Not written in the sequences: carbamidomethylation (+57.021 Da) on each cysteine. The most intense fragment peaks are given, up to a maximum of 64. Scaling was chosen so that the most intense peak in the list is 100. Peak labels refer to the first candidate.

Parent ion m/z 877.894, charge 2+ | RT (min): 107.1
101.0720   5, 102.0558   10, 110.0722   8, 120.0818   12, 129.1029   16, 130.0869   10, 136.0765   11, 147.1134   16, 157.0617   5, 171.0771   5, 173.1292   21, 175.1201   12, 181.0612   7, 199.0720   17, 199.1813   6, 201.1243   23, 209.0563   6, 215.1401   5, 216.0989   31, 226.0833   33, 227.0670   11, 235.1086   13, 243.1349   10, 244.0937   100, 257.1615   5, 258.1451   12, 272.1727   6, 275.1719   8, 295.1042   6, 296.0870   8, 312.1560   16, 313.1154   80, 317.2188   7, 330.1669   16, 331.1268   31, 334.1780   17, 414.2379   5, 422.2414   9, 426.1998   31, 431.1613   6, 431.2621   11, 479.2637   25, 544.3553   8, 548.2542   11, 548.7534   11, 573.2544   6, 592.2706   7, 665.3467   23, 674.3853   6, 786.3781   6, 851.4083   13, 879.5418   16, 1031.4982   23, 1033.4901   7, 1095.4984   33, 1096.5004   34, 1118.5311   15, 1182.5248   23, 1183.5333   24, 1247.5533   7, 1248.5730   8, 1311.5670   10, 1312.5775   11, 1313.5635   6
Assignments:
147.1134,y1 +K
275.1719,y2 +Q
422.2414,y3 +F
479.2637,y4 +G
665.3467,y5 +W
851.4083,y7 +GE
1095.4984,y9 +PM[+15.9949]
548.2542,y9^2
1182.5248,y10 +S
1311.5670,y11 +E
244.0937,b2 +NE
331.1268,b3 +S
573.2544,b5 +LE
129.1029,y1-18
130.0869,y1-17
257.1615,y2-18
258.1451,y2-17
1031.4982,y9-64
1118.5311,y10-64
226.0833,b2-18
227.0670,b2-17
313.1154,b3-18
216.0989,a2
173.1292,int SL-28
201.1243,int SL
215.1401,int LE-28
243.1349,int LE
312.1560,int ESL-18
330.1669,int ESL
431.1613,int PM[+15.9949]GE
101.0720,immonium Q
102.0558,immonium E
120.0818,immonium F
548.7534,y9^2+i
1096.5004,y9+i
1183.5333,y10+i
1312.5775,y11+i
Interpretation: NESLESPM[+15.9949]GEWGFQK
Probability: 0.99
Not ruled out: none in contention
Cleavages seen: 11 of 14; From protein: Starch-binding domain-containing protein 1 (STBD1, O95210); Residues: 143-157; Taxon: Homo sapiens; Measured neutral mass: 1753.773 Da; Stretches of unproven order: N1-E2, P7-M8, G9-E10

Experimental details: Source organism: Homo sapiens. Sample details: method: Q Exactive, LC-MS/MS. Digested with trypsin. The experiment used HCD for fragmentation.